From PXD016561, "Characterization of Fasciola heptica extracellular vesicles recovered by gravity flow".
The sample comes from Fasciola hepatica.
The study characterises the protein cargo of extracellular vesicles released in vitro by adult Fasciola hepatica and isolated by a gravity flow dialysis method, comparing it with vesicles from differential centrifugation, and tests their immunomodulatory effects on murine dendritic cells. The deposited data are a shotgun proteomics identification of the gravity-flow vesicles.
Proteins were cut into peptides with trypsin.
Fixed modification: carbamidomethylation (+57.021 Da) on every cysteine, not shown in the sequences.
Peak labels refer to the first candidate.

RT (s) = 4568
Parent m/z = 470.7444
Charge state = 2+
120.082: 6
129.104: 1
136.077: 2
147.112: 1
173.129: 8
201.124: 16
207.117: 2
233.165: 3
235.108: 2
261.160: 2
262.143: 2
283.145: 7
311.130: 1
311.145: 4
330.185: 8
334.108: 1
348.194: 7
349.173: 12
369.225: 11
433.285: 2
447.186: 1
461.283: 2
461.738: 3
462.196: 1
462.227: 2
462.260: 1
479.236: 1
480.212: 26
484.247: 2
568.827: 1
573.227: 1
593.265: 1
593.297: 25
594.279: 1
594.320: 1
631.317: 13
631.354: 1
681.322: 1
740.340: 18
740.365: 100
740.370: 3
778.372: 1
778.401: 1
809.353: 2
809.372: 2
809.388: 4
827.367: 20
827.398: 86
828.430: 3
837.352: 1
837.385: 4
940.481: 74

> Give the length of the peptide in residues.
Its length is 8 residues.

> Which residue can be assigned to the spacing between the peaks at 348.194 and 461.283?
Difference 113.089, in line with leucine or isoleucine (L/I) (residue mass 113.084).

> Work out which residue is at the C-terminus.
K, lysine.

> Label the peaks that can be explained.
y1 147.112 | y2 262.143 | y3 349.173 | y4 480.212 | y5 593.297 | y6 740.365 | y7 827.398 | b2 201.124 | b3 348.194 | b4 461.283 | y1-H2O 129.104 | y4-H2O 462.196 | y7-H2O 809.388 | b3-H2O 330.185 | a2 173.129 | a4 433.285 | p-H2O++ 461.738 | p-NH3++ 462.227 | p 940.481 | internal FL-CO 233.165 | internal SF 235.108 | internal FL 261.160 | internal MSD 334.108 | internal SFLM 479.236 | imm. F 120.082

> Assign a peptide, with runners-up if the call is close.
ISFLMSDK
Probability correct: 99%
Next best: none found

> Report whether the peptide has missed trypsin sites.
No missed cleavages.